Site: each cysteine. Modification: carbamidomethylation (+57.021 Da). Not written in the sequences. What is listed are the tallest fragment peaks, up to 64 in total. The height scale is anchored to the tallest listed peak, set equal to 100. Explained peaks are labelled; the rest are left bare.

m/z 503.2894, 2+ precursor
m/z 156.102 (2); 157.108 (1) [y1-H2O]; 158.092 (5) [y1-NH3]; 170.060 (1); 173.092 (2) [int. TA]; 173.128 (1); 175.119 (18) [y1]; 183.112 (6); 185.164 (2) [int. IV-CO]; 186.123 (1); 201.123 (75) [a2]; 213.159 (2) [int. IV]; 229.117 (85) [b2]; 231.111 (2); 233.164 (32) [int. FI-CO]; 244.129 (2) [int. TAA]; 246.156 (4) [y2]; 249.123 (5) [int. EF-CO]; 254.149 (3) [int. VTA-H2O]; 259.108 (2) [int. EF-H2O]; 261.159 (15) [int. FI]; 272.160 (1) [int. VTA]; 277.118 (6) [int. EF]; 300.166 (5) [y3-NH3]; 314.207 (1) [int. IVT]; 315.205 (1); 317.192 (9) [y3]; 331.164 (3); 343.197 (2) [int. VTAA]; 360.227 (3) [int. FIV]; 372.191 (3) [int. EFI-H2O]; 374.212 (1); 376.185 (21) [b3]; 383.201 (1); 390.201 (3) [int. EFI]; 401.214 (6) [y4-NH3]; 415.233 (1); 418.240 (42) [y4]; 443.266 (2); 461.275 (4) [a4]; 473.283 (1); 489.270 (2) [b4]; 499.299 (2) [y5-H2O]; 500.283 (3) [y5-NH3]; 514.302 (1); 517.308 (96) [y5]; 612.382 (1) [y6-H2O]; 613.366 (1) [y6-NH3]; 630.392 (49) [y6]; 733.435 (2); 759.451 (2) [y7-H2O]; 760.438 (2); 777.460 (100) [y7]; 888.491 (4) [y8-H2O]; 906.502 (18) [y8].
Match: VEFIVTAAR [0.99]
Error: -1.2 ppm
Backbone bonds with an ion: 8 of 8
Protein: Endoribonuclease L-PSP family protein (SPO2000, Q5LRX1)
Position in protein: 107-115
Taxon: Ruegeria pomeroyi
Neutral mass: 1004.564 Da
Order taken from the database: none

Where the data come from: The study covers Alteromonas macleodii and Ruegeria pomeroyi DSS-3. The sample: strain: DSS-3; material: cells; medium: acetate. The protein sample was treated with trypsin for digestion. The instrument used was Orbitrap Fusion.